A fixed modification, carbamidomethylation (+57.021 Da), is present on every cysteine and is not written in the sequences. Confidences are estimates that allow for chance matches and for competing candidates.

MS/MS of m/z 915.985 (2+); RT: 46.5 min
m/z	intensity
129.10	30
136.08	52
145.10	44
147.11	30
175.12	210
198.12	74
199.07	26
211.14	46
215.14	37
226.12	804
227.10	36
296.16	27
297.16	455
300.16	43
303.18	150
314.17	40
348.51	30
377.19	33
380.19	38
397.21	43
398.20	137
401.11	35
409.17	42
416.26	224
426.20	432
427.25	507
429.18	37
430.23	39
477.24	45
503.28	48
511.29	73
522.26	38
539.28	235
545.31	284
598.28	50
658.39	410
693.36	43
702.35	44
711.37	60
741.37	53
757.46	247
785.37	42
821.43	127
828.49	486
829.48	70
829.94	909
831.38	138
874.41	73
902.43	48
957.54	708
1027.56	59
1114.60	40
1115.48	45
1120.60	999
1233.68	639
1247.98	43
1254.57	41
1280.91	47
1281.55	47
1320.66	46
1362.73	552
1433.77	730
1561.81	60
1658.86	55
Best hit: TAPQAELYEAVLEIQR, 99%
Mods: none; Monoisotopic mass: 1829.9523 Da; Matched intensity: 83%; Source protein: Xaa-Pro aminopeptidase 3 (XPNPEP3, Q9NQH7); Organism: Homo sapiens; Observed mass: 1829.955 Da
Ion assignments:
ion	m/z
immonium Y	136.08
a2	145.10
y1	175.12
PQ-CO internal	198.12
PQ internal	226.12
AEL-H2O internal	296.16
APQ internal	297.16
EAV internal	300.16
y2	303.18
AEL internal	314.17
b4-H2O	380.19
b4	398.20
y3	416.26
PQAE internal	426.20
AELY internal	477.24
PQAEL internal	539.28
y4	545.31
b6	598.28
y5	658.39
b7-H2O	693.36
b7	711.37
y6	757.46
y14-NH3(2+)	821.43
y7	828.49
y14(2+)	829.94
y8	957.54
y9	1120.60
y10	1233.68
y11	1362.73
y12	1433.77
y13	1561.81
y14	1658.86

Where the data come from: The sample under study is from Homo sapiens. Recorded for this sample: run type: fraction series; strain: Hep3B; material: cells; health: hepatocellular carcinoma; method: Q Exactive, data-dependent LC-MS/MS; fraction: fraction 5. Note that fragmentation was by HCD.